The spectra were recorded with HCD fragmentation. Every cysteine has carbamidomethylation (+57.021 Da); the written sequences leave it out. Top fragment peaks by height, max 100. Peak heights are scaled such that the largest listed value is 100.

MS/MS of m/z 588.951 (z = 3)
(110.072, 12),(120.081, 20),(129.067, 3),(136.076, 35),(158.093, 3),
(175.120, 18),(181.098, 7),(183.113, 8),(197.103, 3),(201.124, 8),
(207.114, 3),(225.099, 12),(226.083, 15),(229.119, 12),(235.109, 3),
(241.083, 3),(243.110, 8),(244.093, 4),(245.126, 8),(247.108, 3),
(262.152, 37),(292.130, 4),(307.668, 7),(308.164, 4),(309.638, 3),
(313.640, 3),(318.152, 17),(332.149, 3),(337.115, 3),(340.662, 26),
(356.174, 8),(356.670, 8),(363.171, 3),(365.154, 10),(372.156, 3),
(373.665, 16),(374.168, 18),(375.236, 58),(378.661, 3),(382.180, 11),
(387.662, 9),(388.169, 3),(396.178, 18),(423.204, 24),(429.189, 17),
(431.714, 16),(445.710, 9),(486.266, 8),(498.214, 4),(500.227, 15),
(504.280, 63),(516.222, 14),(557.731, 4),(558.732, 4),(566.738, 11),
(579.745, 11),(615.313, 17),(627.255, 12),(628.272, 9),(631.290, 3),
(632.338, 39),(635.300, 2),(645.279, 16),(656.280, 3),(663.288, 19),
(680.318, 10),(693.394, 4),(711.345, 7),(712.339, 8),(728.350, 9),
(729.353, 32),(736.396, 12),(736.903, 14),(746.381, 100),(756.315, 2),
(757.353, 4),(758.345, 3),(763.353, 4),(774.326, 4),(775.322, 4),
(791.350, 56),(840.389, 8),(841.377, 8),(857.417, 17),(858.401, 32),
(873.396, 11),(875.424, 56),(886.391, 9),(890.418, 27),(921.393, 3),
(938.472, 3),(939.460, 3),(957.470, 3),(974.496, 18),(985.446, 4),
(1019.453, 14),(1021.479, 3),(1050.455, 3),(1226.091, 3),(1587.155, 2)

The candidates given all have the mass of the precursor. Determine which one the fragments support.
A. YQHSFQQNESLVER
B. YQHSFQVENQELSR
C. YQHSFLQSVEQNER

Choose B, YQHSFQVENQELSR. Matched b and y ions: 9 for A, 19 for B and 6 for C.

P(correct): 99%
Fragment assignments:
mz,ion
175.120,y1
262.152,y2
375.236,y3
504.280,y4
632.338,y5
746.381,y6
875.424,y7
974.496,y8
292.130,b2
429.189,b3
516.222,b4
663.288,b5
332.149,b5^2
791.350,b6
396.178,b6^2
890.418,b7
445.710,b7^2
1019.453,b8
631.290,b10^2
158.093,y1-NH3
245.126,y2-NH3
486.266,y4-H2O
615.313,y5-NH3
307.668,y5-H2O^2
729.353,y6-NH3
857.417,y7-H2O
858.401,y7-NH3
957.470,y8-NH3
728.350,y12-H2O^2
498.214,b4-H2O
645.279,b5-H2O
774.326,b6-NH3
387.662,b6-NH3^2
873.396,b7-NH3
635.300,a5
763.353,a6
183.113,int(LS-H2O)
197.103,int(HS-CO)
201.124,int(LS)
207.114,int(SF-CO)
225.099,int(HS)
226.083,int(EN-H2O)
229.119,int(VE)
235.109,int(SF)
243.110,int(NQ)
244.093,int(EN)
500.227,int(QHSF)
110.072,imm(H)
120.081,imm(F)
136.076,imm(Y)